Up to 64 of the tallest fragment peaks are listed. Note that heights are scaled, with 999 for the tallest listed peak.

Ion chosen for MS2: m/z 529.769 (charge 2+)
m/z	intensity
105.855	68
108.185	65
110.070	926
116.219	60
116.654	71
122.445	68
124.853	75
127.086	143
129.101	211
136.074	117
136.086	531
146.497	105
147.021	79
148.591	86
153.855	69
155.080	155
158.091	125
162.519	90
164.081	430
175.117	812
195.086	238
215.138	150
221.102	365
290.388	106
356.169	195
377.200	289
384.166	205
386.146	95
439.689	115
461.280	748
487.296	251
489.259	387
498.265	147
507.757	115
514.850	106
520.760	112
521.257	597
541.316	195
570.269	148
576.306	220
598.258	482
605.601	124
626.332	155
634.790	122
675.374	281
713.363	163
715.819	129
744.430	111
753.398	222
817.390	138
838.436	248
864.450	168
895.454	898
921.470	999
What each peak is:
175.117: y1+ +R
461.280: y4+ +TGK
576.306: y5+ +D
675.374: y6+ +V
838.436: y7+ +Y
895.454: y8+ +G
164.081: b1+ +[Delta:H(2)C(2)]-H
221.102: b2+ +G
384.166: b3+ +Y
598.258: b5+ +VD
158.091: y1-NH3+
136.086: a1+
356.169: a3+
520.760: precursor-H2O++
521.257: precursor-NH3++
110.070: immonium H
136.074: immonium Y
Call: [Delta:H(2)C(2)]-HGYVDTGKR - highly likely, 90%
Calculated mass: 1057.5305 Da | Residues whose order the peaks leave open: T6-K8

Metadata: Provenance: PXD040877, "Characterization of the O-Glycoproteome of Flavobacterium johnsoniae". Origin (species): Flavobacterium johnsoniae UW101. Protein cleavage by trypsin. Which instrument? Orbitrap Fusion Lumos.